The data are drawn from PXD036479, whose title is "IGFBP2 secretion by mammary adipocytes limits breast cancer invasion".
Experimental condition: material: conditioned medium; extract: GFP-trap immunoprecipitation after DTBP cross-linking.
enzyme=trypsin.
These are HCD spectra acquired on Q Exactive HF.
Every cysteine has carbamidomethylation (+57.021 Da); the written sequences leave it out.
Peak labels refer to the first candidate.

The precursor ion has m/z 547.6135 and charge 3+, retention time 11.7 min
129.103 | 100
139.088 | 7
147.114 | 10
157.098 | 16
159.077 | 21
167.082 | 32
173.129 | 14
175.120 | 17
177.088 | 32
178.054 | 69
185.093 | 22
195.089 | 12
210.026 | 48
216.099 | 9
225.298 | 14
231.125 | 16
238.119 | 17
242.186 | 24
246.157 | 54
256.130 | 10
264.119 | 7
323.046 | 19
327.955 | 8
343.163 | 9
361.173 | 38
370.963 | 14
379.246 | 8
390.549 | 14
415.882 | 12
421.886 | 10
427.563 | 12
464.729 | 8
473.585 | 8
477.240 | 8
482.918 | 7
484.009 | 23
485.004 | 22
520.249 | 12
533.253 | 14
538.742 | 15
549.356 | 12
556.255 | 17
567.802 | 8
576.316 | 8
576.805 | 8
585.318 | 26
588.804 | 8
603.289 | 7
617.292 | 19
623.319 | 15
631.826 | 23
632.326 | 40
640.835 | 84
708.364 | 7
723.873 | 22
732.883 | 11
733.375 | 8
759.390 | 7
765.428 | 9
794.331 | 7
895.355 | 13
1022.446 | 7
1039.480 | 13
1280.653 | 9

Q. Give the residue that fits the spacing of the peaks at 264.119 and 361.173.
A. Gap of 97.054 observed, consistent with residue mass 97.053 for proline (P).

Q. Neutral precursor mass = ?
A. It comes to 1639.819 Da, via (m/z − 1.00728) × 3.

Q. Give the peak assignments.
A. 159.077 y2-H2O; 177.088 y2; 238.119 PSA-H2O internal; 242.186 b2; 256.130 PSA internal; 264.119 y3; 343.163 y4-H2O; 361.173 y4; 379.246 b3; 549.356 b5; 567.802 b11-H2O++; 576.805 b11++; 603.289 y12++; 631.826 b12-H2O++; 632.326 b12-NH3++; 640.835 b12++; 723.873 b14-H2O++; 732.883 b14++; 759.390 b15-H2O++; 765.428 b7; 1280.653 b12

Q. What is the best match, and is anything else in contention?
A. IKHGLSEKGDSQPSAS
Estimated probability: 0.99

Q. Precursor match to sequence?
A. Theoretical m/z 547.6128; mass error +1.3 ppm.

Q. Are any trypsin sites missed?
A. 2 missed, following K2 and K8.

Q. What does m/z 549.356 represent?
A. The ion b5 gives the peak at m/z 549.356; it corresponds to the first 5 residues (IKHGL), charge 1+.